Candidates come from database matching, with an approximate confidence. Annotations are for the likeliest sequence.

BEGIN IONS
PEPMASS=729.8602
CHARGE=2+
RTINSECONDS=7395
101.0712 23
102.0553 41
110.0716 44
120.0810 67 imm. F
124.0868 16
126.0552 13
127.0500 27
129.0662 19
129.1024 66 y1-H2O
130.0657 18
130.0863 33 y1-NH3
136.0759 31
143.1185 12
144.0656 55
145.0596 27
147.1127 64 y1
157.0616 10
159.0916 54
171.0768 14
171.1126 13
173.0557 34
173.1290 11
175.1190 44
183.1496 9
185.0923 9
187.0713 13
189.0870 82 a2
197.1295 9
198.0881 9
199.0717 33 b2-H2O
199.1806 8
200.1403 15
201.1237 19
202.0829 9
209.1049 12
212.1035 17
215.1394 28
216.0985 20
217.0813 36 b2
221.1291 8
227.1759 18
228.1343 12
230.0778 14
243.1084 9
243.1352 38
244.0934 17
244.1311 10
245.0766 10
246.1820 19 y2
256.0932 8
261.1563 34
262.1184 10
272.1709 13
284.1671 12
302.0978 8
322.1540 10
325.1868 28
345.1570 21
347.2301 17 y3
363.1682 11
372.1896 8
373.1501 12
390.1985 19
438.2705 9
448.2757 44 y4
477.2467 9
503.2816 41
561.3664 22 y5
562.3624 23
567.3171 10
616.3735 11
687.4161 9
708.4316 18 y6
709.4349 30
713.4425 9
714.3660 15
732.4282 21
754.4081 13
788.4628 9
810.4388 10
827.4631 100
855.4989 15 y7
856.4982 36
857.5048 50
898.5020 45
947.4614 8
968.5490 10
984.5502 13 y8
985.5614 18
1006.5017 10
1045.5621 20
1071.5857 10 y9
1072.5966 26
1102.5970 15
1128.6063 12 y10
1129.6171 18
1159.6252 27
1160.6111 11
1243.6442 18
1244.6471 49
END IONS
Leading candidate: DTNGSQ[Deamidated]FFITTVK 80% or DTN[Deamidated]GSQFFITTVK 20%
Same sequence; the site is what is uncertain.
Protein match: Peptidyl-prolyl cis-trans isomerase B (PPIB, P23284) | Location: 146-158 | Protein's organism: Homo sapiens | Precursor neutral mass: 1457.706 Da

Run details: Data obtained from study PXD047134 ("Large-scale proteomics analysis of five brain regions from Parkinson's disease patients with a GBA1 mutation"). The sample was prepared from Homo sapiens. The sample: material: brain tissue; clinical group: idiopathic Parkinson's disease. Digestion: trypsin. Spectra from Q Exactive HF, fragmentation method HCD.